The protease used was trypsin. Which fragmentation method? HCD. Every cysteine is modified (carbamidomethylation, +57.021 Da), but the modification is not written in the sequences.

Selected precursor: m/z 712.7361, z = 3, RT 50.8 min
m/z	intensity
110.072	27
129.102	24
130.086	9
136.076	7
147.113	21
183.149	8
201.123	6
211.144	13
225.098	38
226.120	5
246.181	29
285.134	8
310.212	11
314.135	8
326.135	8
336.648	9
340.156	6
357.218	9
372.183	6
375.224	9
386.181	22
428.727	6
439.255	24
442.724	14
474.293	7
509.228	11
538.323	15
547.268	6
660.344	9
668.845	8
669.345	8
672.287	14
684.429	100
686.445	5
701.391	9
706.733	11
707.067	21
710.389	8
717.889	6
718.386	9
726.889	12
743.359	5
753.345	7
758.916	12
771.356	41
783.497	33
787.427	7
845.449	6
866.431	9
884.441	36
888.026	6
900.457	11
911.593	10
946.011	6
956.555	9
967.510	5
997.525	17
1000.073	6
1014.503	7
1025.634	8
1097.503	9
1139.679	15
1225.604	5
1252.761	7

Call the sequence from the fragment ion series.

Precursor record: m/z 712.7361 | charge 3+ | neutral mass 2135.186 Da.

Beginning at water plus a proton (19.018), read the y ions from the C-terminus:
y1 147.113: +128.095 = K
y2 246.181: +99.068 = V
y3 375.224: +129.043 = E
y4 474.293: +99.069 = V
y6 684.429: +210.136 = maybe L/I + P; order not shown
y7 783.497: +99.068 = V
y8 911.593: +128.096 = K
y9 1025.634: +114.041 = N
y10 1139.679: +114.045 = N
y11 1252.761: +113.082 = L/I
Remainder from the last y ion to MH+: 883.43 = a stretch of undetermined residues

The b series is read from the N-terminus and starts from a proton (1.007):
b2 225.098: +224.091 = maybe H + S; order not shown
b4 509.228: +284.130 = maybe F + H; order not shown
b5 672.287: +163.059 = Y
b6 771.356: +99.069 = V
b7 884.441: +113.085 = L/I
b8 997.525: +113.084 = L/I
b10 1225.604: +228.079 = maybe M + P, or N + N; order not shown

Combined: [224.091 Da][284.130 Da]YVLLNNKV[210.136 Da]VEVK. These steps give only the mass of each gap. Read L as L or I.

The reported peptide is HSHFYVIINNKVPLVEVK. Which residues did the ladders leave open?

The gap of 224.091 is HS, calculated 224.091.
The gap of 284.130 is HF, calculated 284.127.
The gap of 210.136 is PL, calculated 210.137.
Its calculated mass is 2135.189 Da, and the precursor gives 2135.186.

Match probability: 0.99
Peaks accounted for:
684.429: y6
771.356: b6
225.098: b2
884.441: b7
783.497: y7
246.181: y2
110.072: imm. H
129.102: y1-H2O
439.255: int. PLVE
386.181: b6²⁺
147.113: y1
707.067: parent-NH3³⁺
997.525: b8
538.323: int. PLVEV
1139.679: y10
442.724: b7²⁺
672.287: b5
211.144: int. PL
726.889: b12²⁺
706.733: parent-H2O³⁺
310.212: int. VPL
509.228: b4
911.593: y8
375.224: y3
718.386: b12-H2O²⁺ 13C
866.431: b7-H2O
130.086: y1-NH3
336.648: b5²⁺
956.555: y16²⁺
669.345: b11-NH3²⁺ 13C
1025.634: y9
285.134: int. HF
668.845: b11-NH3²⁺
183.149: int. PL-CO
474.293: y4
1252.761: y11
753.345: b6-H2O
136.076: imm. Y
717.889: b12-H2O²⁺
888.026: y15²⁺
547.268: int. HFYV
946.011: b16²⁺
1000.073: y17²⁺
743.359: a6
1225.604: b10